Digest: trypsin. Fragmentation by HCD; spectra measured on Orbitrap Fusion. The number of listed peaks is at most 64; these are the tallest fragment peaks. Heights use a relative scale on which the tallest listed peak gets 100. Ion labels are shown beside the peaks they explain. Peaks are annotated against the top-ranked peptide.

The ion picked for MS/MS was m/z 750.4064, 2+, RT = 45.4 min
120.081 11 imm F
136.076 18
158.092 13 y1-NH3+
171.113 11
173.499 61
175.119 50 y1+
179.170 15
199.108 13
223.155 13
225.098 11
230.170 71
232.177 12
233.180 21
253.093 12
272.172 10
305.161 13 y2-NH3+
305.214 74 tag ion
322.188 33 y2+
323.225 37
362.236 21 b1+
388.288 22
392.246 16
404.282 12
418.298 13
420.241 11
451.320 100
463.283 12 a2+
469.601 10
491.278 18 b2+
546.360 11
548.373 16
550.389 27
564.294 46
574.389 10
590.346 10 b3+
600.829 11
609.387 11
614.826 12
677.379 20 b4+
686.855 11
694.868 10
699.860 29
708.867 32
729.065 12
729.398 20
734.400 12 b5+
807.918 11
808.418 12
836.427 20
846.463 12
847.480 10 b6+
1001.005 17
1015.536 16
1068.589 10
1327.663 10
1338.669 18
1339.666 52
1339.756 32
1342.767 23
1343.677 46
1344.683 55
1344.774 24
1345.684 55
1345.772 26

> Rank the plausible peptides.
1. [TMTpro]-GEVSGLTTEFR - 0.99